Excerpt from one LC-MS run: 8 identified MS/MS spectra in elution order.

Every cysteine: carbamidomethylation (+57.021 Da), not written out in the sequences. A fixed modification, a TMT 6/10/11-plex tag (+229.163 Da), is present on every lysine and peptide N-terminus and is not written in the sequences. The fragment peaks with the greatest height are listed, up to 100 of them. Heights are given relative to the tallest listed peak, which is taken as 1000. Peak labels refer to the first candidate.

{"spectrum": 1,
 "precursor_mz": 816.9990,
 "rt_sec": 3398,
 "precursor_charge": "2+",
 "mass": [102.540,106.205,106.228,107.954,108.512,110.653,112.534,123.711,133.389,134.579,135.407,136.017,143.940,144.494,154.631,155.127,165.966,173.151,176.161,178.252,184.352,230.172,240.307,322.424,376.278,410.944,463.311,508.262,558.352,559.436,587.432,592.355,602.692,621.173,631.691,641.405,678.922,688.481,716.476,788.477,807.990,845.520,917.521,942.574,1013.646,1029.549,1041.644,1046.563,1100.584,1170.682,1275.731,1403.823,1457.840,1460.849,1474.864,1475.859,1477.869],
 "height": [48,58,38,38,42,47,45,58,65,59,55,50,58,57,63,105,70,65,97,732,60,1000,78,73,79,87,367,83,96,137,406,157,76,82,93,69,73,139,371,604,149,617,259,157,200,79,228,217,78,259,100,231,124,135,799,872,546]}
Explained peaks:
230.172  cleaved tag
845.520  b(3)
788.477  y(5)
587.432  b(1)
716.476  b(2)
463.311  y(2)
1170.682  b(6)
917.521  y(6)
1041.644  b(5)
1046.563  y(7)
1013.646  a(5)
942.574  b(4)
592.355  y(3)
807.990  precursor-H2O 2+
688.481  a(2)
559.436  a(1)
376.278  y(1)
Proposed peptide: KEEPVESK
How sure: almost certain, 99%
Chemical formula: C64[13C]12H128N13[15N]3O22; Measured neutral mass: 1631.983 Da

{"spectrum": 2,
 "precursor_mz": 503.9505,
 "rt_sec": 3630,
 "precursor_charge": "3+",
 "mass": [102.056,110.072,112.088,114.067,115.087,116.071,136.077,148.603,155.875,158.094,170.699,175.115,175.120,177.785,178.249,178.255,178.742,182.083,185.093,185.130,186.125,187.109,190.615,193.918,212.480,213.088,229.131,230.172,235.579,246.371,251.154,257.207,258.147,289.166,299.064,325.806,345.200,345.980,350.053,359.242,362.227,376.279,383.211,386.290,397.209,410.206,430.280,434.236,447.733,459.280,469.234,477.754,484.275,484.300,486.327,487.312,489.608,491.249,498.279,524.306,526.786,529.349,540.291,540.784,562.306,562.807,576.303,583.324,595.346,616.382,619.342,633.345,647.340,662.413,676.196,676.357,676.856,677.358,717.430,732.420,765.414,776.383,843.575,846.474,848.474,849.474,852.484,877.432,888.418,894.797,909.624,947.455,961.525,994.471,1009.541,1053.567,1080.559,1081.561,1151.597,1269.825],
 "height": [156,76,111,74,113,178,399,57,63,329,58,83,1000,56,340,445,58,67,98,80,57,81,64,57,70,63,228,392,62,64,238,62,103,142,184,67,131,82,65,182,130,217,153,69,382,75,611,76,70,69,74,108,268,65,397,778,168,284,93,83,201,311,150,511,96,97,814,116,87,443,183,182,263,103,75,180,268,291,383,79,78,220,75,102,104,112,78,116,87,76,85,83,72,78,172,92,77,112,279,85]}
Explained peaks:
175.120  y(1)
576.303  b(8) 2+
430.280  y(4)
540.784  b(7) 2+
616.382  y(6)
136.077  Imm-Y
230.172  cleaved tag
717.430  y(7)
397.209  b(4) 2+
158.094  y(1)-NH3
529.349  y(5)
491.249  b(6) 2+
1151.597  b(8)
484.275  b(2)-NH3
647.340  b(3)-NH3
251.154  b(2) 2+
229.131  y(2)-NH3
776.383  b(4)-NH3
359.242  y(3)
1009.541  y(9)
102.056  Imm-E
345.200  b(1)
583.324  y(10) 2+
877.432  b(5)-NH3
112.088  Imm-R-NH3
258.147  int. SVA
846.474  y(8)
498.279  precursor-NH3 3+
187.109  int. SV
185.130  int. AI
1080.559  b(7)
447.733  b(5) 2+
Proposed peptide: DRYETSVAIAR
How sure: almost certain, 99%
Chemical formula: C62[13C]4H109N18[15N]O21; Measured neutral mass: 1508.830 Da

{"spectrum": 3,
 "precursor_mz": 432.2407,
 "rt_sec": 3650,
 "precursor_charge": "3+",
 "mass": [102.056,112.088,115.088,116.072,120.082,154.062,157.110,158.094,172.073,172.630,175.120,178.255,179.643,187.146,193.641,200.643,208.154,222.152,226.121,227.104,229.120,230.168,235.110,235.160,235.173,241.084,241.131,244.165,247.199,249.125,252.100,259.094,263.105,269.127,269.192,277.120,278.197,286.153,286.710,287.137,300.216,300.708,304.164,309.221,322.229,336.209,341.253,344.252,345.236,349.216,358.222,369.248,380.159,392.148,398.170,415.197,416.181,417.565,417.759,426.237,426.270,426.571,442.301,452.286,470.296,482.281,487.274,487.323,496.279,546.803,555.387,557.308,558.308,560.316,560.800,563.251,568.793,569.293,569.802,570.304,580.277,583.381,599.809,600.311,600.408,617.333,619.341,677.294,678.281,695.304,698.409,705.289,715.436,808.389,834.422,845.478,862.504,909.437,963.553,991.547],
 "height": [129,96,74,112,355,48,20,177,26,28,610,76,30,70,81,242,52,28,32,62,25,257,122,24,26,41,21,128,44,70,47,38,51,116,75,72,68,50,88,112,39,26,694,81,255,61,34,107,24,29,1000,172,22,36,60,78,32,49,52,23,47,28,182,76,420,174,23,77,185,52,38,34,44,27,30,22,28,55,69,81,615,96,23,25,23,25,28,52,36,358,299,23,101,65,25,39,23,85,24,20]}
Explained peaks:
358.222  b(4) 2+
304.164  y(2)
580.277  y(4)
175.120  y(1)
470.296  b(2)-NH3
695.304  y(5)
120.082  Imm-F
698.409  b(4)-NH3
496.279  b(6) 2+
158.094  y(1)-NH3
102.056  Imm-E
244.165  b(2) 2+
235.110  int. DF-CO
287.137  y(2)-NH3
715.436  b(4)
112.088  Imm-R-NH3
583.381  b(3)-NH3
909.437  y(7)
193.641  b(1) 2+
415.197  y(3)-H2O
487.323  b(2)
277.120  int. FE
249.125  int. FE-CO
808.389  y(6)
677.294  y(5)-H2O
263.105  int. DF
286.153  y(2)-H2O
241.084  int. EE-H2O
845.478  b(5)-NH3
259.094  int. EE
678.281  y(5)-NH3
392.148  int. DFE
416.181  y(3)-NH3
560.800  b(7) 2+
349.216  b(4)-H2O 2+
426.571  precursor-H2O 3+ iso1
300.708  b(3) 2+
229.120  int. ID
963.553  a(6)
235.160  b(2)-H2O 2+
600.408  b(3)
862.504  b(5)
487.274  b(6)-H2O 2+
426.237  precursor-H2O 3+
563.251  y(4)-NH3
157.110  y(1)-H2O
991.547  b(6)
Proposed peptide: RTIDFEER
How sure: almost certain, 99%
Chemical formula: C53[13C]4H92N15[15N]O18; Measured neutral mass: 1293.700 Da

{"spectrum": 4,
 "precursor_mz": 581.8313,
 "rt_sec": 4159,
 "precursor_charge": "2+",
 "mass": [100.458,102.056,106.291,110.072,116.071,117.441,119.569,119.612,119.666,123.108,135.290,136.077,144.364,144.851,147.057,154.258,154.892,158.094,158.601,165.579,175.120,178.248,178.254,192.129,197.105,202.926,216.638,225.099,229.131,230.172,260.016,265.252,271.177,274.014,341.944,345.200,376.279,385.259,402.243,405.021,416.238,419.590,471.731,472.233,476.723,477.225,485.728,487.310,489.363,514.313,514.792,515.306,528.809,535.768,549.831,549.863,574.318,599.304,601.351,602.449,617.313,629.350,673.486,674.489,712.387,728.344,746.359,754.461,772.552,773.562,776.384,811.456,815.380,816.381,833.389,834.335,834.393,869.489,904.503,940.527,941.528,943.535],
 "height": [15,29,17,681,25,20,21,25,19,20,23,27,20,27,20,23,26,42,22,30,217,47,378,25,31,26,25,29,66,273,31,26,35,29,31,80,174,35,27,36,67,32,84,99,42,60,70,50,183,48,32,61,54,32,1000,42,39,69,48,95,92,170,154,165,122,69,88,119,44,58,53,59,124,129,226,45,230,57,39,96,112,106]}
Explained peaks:
549.831  precursor-CH4SO 2+
230.172  cleaved tag
175.120  y(1)
629.350  b(4)
712.387  b(5)-CH4SO
754.461  y(7)-CH4SO
345.200  b(1)
416.238  b(2)
515.306  b(3)
811.456  b(6)-CH4SO
776.384  b(5)
487.310  a(3)
601.351  a(4)
158.094  y(1)-NH3
271.177  y(2)-NH3
Proposed peptide: DAVNM[+15.9949]VLR
How sure: highly likely, 90%
Chemical formula: C46[13C]4H88N13[15N]O15S; Measured neutral mass: 1161.648 Da

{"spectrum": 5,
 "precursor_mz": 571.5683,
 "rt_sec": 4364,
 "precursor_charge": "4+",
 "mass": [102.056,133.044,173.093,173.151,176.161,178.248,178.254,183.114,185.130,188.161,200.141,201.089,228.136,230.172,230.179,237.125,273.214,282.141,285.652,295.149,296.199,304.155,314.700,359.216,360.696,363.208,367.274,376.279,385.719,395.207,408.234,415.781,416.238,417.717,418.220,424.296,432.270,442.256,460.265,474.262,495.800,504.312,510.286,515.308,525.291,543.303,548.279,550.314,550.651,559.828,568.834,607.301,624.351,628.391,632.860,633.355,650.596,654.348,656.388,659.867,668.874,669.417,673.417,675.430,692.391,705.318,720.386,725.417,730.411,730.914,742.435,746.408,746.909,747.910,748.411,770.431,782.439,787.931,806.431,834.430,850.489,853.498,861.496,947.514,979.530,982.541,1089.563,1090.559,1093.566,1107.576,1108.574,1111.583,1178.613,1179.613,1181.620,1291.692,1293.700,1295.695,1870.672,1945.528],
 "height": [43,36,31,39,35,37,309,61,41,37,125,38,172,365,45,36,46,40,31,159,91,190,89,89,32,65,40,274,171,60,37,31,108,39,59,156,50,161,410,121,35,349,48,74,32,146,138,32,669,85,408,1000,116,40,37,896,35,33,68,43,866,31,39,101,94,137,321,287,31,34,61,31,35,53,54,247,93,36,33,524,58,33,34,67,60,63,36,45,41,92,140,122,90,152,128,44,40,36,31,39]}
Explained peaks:
607.301  b(3)
633.355  y(6) 2+
668.874  y(7) 2+
834.430  b(5)
460.265  b(2)
568.834  y(5) 2+
230.172  cleaved tag
504.312  y(4) 2+
720.386  b(4)
725.417  y(8) 2+
376.279  y(1)
770.431  b(5)-CH4SO
228.136  int. LN
442.256  b(2)-H2O
424.296  y(3) 2+
543.303  b(3)-CH4SO
200.141  int. LN-CO
624.351  y(6)-H2O 2+
692.391  a(4)
782.439  y(9) 2+
359.216  b(1)
559.828  y(5)-H2O 2+
656.388  b(4)-CH4SO
947.514  b(6)
432.270  a(2)
659.867  y(7)-H2O 2+
102.056  Imm-E
185.130  int. LA
367.274  y(2) 2+
201.089  int. AE
133.044  Imm-C(cam)
495.800  y(4)-NH3 2+
806.431  a(5)
173.093  int. AE-CO
415.781  y(3)-NH3 2+
Proposed peptide: ETM[+15.9949]LNLAEECNKK
How sure: almost certain, 99%
Chemical formula: C88[13C]12H170N21[15N]3O31S2; Measured neutral mass: 2282.244 Da

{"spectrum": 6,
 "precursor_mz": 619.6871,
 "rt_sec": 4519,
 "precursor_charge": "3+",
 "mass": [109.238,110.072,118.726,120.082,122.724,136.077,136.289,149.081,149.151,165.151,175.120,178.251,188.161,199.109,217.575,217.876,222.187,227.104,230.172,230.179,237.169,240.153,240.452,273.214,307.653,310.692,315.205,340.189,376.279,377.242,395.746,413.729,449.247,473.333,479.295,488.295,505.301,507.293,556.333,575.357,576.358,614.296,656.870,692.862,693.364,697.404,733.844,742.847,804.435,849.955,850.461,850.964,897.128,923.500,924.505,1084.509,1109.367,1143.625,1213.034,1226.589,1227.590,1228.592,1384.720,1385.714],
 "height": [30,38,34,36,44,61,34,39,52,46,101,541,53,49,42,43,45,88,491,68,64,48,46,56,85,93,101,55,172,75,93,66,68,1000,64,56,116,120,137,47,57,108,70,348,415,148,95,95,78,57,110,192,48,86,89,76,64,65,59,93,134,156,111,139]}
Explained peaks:
473.333  y(2)
230.172  cleaved tag
693.364  b(10) 2+ iso1
692.862  b(10) 2+
376.279  y(1)
697.404  b(4)-NH3
1385.714  b(10) iso1
1384.720  b(10)
924.505  b(6)-NH3 iso1
923.500  b(6)-NH3
804.435  y(5)
1143.625  y(8)
237.169  y(2) 2+
273.214  a(1)
340.189  int. PEL
Proposed peptide: AWARPELESDPK
How sure: highly likely, 90%
Chemical formula: C78[13C]8H135N19[15N]2O24; Measured neutral mass: 1856.039 Da

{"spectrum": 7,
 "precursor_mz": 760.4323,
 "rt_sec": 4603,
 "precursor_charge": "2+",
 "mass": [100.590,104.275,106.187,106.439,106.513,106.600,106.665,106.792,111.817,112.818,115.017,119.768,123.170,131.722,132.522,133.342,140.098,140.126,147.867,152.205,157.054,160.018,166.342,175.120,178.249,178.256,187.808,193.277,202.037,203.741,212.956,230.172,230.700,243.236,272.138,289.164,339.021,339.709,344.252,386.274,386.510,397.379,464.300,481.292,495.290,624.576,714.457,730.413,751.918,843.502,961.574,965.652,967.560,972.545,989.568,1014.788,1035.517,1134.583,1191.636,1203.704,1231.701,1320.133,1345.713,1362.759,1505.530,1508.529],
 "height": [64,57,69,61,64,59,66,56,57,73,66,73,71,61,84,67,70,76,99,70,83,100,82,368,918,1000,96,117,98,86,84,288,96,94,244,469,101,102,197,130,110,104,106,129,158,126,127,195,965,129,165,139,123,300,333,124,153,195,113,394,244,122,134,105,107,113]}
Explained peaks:
751.918  precursor-NH3 2+
289.164  y(2)
1203.704  a(8)
175.120  y(1)
989.568  b(6)
972.545  b(6)-NH3
230.172  cleaved tag
272.138  y(2)-NH3
1231.701  b(8)
1134.583  y(9)
961.574  a(6)
495.290  b(6) 2+
1035.517  y(8)
386.274  b(1)
843.502  b(5)-NH3
714.457  b(4)-NH3
Proposed peptide: RVFVEELENR
How sure: almost certain, 98%
Chemical formula: C64[13C]4H111N18[15N]O20; Measured neutral mass: 1518.850 Da

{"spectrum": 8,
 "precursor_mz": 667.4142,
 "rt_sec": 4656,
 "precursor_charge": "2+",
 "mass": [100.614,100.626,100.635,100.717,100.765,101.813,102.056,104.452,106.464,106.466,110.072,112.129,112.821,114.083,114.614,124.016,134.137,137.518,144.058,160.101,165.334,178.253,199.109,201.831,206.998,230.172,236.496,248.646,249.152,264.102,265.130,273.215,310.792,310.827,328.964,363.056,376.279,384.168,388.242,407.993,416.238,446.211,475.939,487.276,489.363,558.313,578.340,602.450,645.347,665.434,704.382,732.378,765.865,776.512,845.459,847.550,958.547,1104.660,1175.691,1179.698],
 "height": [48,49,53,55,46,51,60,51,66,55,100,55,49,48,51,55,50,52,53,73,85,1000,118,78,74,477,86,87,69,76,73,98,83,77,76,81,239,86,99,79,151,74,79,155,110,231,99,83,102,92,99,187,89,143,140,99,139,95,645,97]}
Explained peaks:
230.172  cleaved tag
376.279  y(1)
558.313  b(4)
732.378  b(6)
487.276  b(3)
416.238  b(2)
776.512  y(5)
845.459  b(7)
958.547  b(8)
489.363  y(2)
645.347  b(5)
704.382  a(6)
847.550  y(6)
388.242  a(2)
602.450  y(3)
102.056  Imm-E
Proposed peptide: GEAASSLLK
How sure: almost certain, 99%
Chemical formula: C53[13C]8H106N12[15N]2O18; Measured neutral mass: 1332.814 Da

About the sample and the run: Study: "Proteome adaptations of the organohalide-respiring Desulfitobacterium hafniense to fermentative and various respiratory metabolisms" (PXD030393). The sample under study is from Desulfitobacterium hafniense DCB-2. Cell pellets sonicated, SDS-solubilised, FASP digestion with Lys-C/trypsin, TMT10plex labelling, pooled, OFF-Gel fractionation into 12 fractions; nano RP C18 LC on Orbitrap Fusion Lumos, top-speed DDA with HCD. Conditions of this sample: strain: DCB-2; material: cells; extract: OFF-Gel peptide fraction; fraction: 03. Proteolysis: trypsin. Acquisition details: instrument Orbitrap Fusion Lumos, fragmentation HCD.